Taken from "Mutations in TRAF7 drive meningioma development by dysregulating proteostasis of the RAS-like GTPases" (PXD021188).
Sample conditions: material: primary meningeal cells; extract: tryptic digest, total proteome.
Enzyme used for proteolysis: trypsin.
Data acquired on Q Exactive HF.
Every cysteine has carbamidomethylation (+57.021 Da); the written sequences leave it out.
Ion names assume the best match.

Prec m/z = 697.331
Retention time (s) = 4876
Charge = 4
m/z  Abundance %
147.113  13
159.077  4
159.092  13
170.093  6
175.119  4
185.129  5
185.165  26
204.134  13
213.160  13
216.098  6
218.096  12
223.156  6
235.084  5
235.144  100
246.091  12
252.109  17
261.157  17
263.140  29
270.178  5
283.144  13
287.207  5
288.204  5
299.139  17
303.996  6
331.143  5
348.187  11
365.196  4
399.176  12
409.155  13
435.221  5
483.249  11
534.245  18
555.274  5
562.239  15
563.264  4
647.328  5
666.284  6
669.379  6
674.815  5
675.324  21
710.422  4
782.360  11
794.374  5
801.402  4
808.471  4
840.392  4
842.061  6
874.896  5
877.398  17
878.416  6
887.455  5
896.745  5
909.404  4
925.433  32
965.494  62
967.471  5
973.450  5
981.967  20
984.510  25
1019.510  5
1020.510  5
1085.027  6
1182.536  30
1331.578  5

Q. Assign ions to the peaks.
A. y1+ +K at 147.113, y2+ +G at 204.134, y3+ +G at 261.157, y4+ +S at 348.187, y5+ +S at 435.221, y10+ at 877.398, y13++ +WER at 674.815, y15++ +SQ at 782.360, y17++ +NA at 874.896, y18++ +T at 925.433, y19++ +I at 981.967, y23+++ at 842.061, b2+ +VY at 263.140, y13-NH3+ at 1331.578, y19-NH3++ at 973.450, b8-H2O+ at 1020.510, a2+ at 235.144, int AS at 159.077, int TN at 216.098, int NH at 252.109, int NHI at 365.196, int FNH at 399.176, int YFNH at 562.239, imm(W) at 159.092

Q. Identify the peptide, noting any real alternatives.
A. VYYFNHITNASQWERPSGNSSSGGK, 99%

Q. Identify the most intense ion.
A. For m/z 235.144, the assignment is a2+: the first 2 residues (VY), charge 1+, minus CO.

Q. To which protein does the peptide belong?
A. Peptidyl-prolyl cis-trans isomerase NIMA-interacting 1 (PIN1, Q13526), residues 22 to 46.

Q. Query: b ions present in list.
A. b2.

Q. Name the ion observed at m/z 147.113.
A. m/z 147.113 represents y1+, namely the last residue (K), charge 1+.